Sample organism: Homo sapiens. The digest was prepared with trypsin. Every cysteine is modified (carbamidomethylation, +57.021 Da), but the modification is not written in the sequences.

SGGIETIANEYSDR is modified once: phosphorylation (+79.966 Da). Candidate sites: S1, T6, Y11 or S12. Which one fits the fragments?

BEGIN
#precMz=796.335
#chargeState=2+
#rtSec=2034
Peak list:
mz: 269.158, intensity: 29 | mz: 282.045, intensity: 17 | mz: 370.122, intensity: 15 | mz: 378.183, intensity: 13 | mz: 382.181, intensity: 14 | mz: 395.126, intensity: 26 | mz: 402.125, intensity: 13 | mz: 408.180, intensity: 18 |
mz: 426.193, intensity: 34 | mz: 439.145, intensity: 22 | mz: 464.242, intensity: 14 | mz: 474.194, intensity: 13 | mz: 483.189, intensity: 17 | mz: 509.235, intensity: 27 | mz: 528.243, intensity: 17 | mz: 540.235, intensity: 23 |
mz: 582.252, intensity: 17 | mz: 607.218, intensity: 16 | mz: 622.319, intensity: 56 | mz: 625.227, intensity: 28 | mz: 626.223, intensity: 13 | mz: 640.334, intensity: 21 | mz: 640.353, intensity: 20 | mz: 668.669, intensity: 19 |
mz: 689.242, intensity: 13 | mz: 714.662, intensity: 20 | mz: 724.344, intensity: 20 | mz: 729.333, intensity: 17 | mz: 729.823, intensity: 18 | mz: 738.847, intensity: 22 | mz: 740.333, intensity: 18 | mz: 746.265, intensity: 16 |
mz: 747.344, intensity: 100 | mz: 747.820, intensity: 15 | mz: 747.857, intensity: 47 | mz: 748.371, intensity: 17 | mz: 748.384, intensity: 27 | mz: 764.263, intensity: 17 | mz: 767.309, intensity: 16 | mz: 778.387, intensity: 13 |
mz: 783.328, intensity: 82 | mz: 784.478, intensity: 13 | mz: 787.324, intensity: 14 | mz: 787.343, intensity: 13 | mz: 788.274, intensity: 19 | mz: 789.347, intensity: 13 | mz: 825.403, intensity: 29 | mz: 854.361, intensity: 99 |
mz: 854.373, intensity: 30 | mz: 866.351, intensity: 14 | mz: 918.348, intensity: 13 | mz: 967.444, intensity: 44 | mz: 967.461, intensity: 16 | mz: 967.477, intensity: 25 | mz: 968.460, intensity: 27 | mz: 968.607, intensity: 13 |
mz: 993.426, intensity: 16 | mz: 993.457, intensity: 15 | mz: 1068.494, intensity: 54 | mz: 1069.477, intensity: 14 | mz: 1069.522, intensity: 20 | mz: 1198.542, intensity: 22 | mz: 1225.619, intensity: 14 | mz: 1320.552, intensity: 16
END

The answer is S1, corresponding to S(ph)GGIETIANEYSDR. It is S1, and not T6, that fits b3 at 282.045, b4 at 395.126 and y9 at 1068.494. Agreement with y6 at 783.328, y7 at 854.361 and y9 at 1068.494 is found for S1 but not for Y11. The ions y6 at 783.328, y7 at 854.361 and y9 at 1068.494 fit S1 and not S12.

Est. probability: 0.99
Peak labels:
282.045 b3
395.126 b4
426.193 b5-H3PO4
540.235 y4
607.218 b6-H2O
625.227 b6
640.334 b7-H3PO4
747.344 precursor-H3PO4 2+
783.328 y6
787.324 precursor-H2O 2+
825.403 b9-H3PO4
854.361 y7
967.444 y8
1068.494 y9